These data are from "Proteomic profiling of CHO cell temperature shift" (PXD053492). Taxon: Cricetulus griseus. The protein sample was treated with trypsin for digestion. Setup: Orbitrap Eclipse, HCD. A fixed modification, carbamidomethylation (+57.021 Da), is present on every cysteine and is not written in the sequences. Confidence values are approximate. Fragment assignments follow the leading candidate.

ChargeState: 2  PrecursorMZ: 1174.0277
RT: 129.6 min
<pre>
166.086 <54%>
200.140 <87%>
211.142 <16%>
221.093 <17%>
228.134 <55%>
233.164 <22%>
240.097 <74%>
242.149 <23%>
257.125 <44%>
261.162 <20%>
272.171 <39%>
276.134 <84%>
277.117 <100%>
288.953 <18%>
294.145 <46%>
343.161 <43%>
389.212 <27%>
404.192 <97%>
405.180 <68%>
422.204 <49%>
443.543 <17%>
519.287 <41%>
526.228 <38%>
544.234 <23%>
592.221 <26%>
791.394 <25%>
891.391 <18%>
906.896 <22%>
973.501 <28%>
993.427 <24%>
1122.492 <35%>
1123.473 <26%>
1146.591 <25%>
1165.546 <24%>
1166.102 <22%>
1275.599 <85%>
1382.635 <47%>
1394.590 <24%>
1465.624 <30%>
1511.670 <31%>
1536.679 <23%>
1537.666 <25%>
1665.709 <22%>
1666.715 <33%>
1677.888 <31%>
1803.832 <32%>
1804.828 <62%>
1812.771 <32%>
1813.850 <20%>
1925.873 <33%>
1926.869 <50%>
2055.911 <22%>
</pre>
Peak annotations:
y1	166.086
a2	200.140
b2	228.134
y2-H2O	276.134
y2-NH3	277.117
y2	294.145
b3	343.161
y3-H2O	404.192
y3-NH3	405.180
y3	422.204
b5-H2O	526.228
b5	544.234
b16(2+)	906.896
b12	1394.590
b13	1465.624
b14	1536.679
b15	1665.709
b15+i	1666.715
y15	1803.832
y15+i	1804.828
b16	1812.771
b17	1925.873
b17+i	1926.869
Ranked matches:
1. NIDSNPYDTDKMAAEFIQQF (almost certain, 99%)
Modified residues: none
Chemical formula: C103H151N25O36S
Error: -2.8 ppm
Backbone bonds with an ion: 11 of 19
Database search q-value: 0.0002
Protein match: Vesicle-fusing ATPase (NSF, P18708)
Organism: Cricetulus griseus
Peptide ends: one end was not made by the enzyme